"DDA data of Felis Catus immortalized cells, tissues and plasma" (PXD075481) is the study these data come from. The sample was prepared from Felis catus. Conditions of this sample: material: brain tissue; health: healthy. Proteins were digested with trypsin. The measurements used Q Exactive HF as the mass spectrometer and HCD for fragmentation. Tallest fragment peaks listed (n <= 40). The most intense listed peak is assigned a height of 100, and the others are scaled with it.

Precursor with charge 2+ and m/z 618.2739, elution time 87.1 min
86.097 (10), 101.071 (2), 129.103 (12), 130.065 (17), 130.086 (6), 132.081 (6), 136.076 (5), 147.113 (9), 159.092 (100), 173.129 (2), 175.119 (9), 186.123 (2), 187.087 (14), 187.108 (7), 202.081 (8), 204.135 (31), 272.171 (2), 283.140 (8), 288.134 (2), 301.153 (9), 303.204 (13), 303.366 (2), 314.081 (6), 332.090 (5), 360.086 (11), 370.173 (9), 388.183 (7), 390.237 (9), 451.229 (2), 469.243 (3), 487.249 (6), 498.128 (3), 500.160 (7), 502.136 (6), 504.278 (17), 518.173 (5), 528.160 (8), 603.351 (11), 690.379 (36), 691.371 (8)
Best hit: C[Pyro-carbamidomethyl]DTWSVNSVGK, probability 70%
Identified fragments:
ion	m/z
immonium W	159.092
y7	690.379
y2	204.135
y5	504.278
y3	303.204
y1-18	129.103
b3	360.086
y6	603.351
y1	147.113
y4	390.237
int(SVN)	301.153
b4-18	528.160
int(SVN-18)	283.140
int(NS)	202.081
int(SVNS)	388.183
y2-17	187.108
y5-17	487.249
y1-17	130.086
a3	332.090
y2-18	186.123
int(TW)	288.134